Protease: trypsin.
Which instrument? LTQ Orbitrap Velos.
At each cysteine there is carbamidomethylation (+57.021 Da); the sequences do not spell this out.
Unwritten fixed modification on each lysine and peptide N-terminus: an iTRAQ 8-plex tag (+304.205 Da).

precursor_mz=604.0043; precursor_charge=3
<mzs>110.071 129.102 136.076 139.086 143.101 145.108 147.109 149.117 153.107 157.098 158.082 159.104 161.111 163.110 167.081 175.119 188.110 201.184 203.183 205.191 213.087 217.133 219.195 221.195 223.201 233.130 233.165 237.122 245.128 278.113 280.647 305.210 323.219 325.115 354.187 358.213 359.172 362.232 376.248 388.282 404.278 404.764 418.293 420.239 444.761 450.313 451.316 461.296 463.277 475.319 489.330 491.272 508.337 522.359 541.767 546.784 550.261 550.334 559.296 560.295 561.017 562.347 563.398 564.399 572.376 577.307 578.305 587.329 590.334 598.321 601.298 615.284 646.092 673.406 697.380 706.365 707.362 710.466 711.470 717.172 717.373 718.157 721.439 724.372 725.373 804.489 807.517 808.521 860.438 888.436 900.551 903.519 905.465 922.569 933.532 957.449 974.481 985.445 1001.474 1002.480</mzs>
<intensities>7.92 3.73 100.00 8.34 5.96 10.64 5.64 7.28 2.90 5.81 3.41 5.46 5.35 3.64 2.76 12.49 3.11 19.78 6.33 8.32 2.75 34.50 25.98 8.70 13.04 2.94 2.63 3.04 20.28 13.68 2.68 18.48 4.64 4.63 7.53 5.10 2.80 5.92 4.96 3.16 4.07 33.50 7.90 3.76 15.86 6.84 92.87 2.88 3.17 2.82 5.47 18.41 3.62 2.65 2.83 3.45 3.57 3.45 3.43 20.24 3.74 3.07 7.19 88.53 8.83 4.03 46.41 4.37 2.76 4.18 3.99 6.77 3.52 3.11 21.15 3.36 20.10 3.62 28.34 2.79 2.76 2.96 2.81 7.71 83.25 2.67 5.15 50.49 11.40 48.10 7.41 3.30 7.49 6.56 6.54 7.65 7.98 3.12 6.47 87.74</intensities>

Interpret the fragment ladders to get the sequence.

In neutral form, the 3+ precursor at m/z 604.0043 has a mass of 1808.991 Da.

y ions, from the C-terminus, starting at water plus a proton (19.018):
y1 451.316: +432.298 = K(+304.21)
y2 564.399: +113.083 = L/I
y3 711.470: +147.071 = F
y4 808.521: +97.051 = P
y5 922.569: +114.048 = N
Subtracting the last y ion from MH+: 887.43 = a stretch that the mass alone does not identify

b ions: N-terminus first, starting mass one proton (1.007):
b1 362.232: +361.225 = G with the terminal +304.21
b2 491.272: +129.040 = E
b3 578.305: +87.033 = S
b4 725.373: +147.068 = F
b5 888.436: +163.063 = Y
b6 1002.480: +114.044 = N

The spectrum matches GESFYNPFLK, whose calculated mass is 1808.992 Da. Note that the steps do not separate L from I.

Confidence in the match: secure
Peak labels: 136.076: immonium Y, 451.316: y1, 564.399: y2, 1002.480: b6, 725.373: b4, 808.521: y4, 888.436: b5, 578.305: b3, 217.133: internal-PF-28, 404.764: y4^2+, 711.470: y3, 697.380: a4, 245.128: internal-PF, 560.295: b3-18, 707.362: b4-18, 305.210: tag ion, 491.272: b2, 278.113: internal-YN, 860.438: a5, 974.481: a6, 922.569: y5, 362.232: b1, 358.213: internal-PFL, 598.321: precursor-17^3+, 463.277: a2, 985.445: b6-17, 359.172: internal-NPF